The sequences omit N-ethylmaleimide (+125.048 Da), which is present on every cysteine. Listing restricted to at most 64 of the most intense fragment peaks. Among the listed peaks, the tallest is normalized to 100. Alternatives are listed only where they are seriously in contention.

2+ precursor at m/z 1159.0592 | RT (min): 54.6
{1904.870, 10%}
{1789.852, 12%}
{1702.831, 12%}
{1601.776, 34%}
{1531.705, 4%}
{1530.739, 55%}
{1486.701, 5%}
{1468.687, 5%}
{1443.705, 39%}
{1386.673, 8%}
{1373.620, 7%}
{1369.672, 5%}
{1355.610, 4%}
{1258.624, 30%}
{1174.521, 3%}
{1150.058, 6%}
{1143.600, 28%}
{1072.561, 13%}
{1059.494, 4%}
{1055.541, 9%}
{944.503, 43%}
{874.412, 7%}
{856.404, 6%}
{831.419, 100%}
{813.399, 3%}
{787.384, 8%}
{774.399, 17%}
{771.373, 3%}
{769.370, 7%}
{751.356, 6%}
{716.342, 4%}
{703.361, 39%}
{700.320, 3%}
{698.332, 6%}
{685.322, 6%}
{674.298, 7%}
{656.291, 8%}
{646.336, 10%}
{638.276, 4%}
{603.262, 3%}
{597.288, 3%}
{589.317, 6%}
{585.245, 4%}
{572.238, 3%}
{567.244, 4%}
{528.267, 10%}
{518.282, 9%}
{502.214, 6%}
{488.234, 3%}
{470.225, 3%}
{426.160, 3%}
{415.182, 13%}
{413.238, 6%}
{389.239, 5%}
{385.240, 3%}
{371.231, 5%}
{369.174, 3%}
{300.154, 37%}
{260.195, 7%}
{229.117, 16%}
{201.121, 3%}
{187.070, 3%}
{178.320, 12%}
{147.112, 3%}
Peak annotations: y1 (147.112); DA internal (187.070); a2 (201.121); b2 (229.117); y2 (260.195); b3 (300.154); y3-H2O (371.231); y3 (389.239); b4 (413.238); DALD internal (415.182); y4 (518.282); b5 (528.267); y5 (589.317); b6-H2O (597.288); y6 (646.336); b7-H2O (698.332); y7 (703.361); b7 (716.342); b8-H2O (769.370); y8 (774.399); b8 (787.384); y9 (831.419); b9-H2O (856.404); b9 (874.412); y10 (944.503); y11-NH3 (1055.541); b11 (1059.494); y11 (1072.561); y12 (1143.600); parent-H2O++ (1150.058); b12 (1174.521); y13 (1258.624); b14-H2O (1355.610); b14 (1373.620); y14 (1386.673); y15 (1443.705); b15-H2O (1468.687); b15 (1486.701); y16 (1530.739); y17 (1601.776); y18 (1702.831); y19 (1789.852); y20 (1904.870)
Hits:
* IDALDSTASGQDAQIGAGGAEELK	near certain, 99%
Modified residues: none | Chemical formula: C95H157N27O40 | Monoisotopic mass: 2316.1081 Da | Share of listed intensity explained: 87% | Bonds covered: 22 of 23 | Precursor neutral mass: 2316.104 Da | Stretches of unproven order: I1-D2

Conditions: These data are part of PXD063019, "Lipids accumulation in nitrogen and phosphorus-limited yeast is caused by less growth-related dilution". The study's record names Yarrowia lipolytica and Rhodotorula toruloides. The sample: strain: IFO0880; material: cells; method: label-free data-dependent acquisition, Orbitrap Fusion Lumos. The proteins had been digested by trypsin. The data were collected using HCD fragmentation.